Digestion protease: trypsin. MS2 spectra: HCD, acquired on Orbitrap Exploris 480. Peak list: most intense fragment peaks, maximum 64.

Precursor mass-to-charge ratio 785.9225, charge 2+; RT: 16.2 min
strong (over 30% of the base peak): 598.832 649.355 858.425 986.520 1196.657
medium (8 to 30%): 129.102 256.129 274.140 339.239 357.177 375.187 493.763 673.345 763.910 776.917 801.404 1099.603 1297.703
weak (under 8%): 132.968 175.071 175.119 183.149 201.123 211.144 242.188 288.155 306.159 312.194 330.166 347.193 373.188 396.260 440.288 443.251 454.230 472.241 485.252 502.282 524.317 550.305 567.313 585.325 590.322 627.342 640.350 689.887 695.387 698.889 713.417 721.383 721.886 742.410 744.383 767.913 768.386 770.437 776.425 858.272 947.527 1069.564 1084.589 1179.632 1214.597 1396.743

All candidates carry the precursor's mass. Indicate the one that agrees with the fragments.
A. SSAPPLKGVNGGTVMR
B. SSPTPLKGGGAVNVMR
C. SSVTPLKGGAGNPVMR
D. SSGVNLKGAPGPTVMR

Which one? C, SSVTPLKGGAGNPVMR.

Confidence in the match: 99%
Annotation: 175.071 b2 | 175.119 y1 | 183.149 int(PL-CO) | 201.123 int(VT) | 211.144 int(PL) | 242.188 int(LK) | 256.129 b3-H2O | 274.140 b3 | 288.155 int(SVT) | 306.159 y2 | 312.194 int(TPL) | 339.239 int(PLK) | 347.193 a4 | 357.177 b4-H2O | 375.187 b4 | 396.260 int(PLKG) | 440.288 int(TPLK) | 454.230 b5-H2O | 472.241 b5 | 485.252 y4-NH3 | 493.763 y10^2+ | 502.282 y4 | 524.317 int(PLKGGA) | 550.305 y11^2+ | 567.313 b6-H2O | 585.325 b6 | 590.322 y12-NH3^2+ | 598.832 y12^2+ | 640.350 y13-H2O^2+ | 649.355 y13^2+ | 673.345 y6 | 689.887 y14-H2O^2+ | 698.889 y14^2+ | 713.417 b7 | 742.410 y15^2+ | 744.383 y7 | 770.437 b8 | 776.917 precursor-H2O^2+ | 801.404 y8 | 858.425 y9 | 986.520 y10 | 1069.564 b12 | 1099.603 y11 | 1179.632 y12-NH3 | 1196.657 y12 | 1297.703 y13